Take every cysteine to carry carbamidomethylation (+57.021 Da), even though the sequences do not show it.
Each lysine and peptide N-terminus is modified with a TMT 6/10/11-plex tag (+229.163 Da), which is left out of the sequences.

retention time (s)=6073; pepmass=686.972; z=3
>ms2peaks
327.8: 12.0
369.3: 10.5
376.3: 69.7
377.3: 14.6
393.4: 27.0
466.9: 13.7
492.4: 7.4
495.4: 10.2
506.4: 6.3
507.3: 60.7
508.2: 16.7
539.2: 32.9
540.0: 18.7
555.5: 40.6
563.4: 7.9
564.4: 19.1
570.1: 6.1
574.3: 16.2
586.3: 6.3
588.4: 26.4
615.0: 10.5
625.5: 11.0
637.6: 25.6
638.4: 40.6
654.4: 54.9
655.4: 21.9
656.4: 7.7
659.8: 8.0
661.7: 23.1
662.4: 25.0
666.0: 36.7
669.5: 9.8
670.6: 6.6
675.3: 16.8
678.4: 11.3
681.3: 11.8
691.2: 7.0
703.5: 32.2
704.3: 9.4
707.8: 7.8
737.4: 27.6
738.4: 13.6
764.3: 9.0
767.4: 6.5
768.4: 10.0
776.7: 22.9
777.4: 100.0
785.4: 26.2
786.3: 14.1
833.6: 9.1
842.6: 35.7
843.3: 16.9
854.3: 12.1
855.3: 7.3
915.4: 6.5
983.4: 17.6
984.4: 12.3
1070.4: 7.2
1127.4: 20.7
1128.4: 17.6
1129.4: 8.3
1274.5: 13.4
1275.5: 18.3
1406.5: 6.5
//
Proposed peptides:
1. CDEGYESGFMM[+15.9949]MK: 90%
2. CDEGYESGFM[+15.9949]MMK: 10%
Formula: C81[13C]8H137N17[15N]2O28S4
Calculated mass: 2057.8972 Da
Share of listed intensity explained: 56%
Stretches of unproven order: C1-G4
Fragment ions for the leading candidate: y3(2+) (327.8) | y1 (376.3) | y1+i (377.3) | y4(2+) (393.4) | y5(2+) (466.9) | b6(2+) (492.4) | y6(2+) (495.4) | y2 (507.3) | y2+i (508.2) | y7(2+) (539.2) | b8-H2O(2+) (555.5) | b8(2+) (564.4) | b9(2+) (637.6) | y3 (654.4) | y3+i (655.4) | prec-H2O(3+) (681.3) | b4 (691.2) | b10(2+) (703.5) | y4-H2O (767.4) | b11(2+) (776.7) | y4 (785.4) | y4+i (786.3) | b12(2+) (842.6) | b5 (854.3) | b5+i (855.3) | y5-NH3 (915.4) | b6 (983.4) | b6+i (984.4) | b7 (1070.4) | b8 (1127.4) | b8+i (1128.4) | b9 (1274.5)

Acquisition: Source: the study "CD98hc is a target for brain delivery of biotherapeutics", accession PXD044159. Sampled organism(s): Homo sapiens. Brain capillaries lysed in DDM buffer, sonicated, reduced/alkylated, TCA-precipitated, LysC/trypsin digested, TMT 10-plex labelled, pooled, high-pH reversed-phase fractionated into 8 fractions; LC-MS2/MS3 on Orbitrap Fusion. Peptides were produced with trypsin as the protease. Acquisition details: instrument Orbitrap Fusion, fragmentation CID. Fragment masses are of low resolution, good to about 0.5 m/z.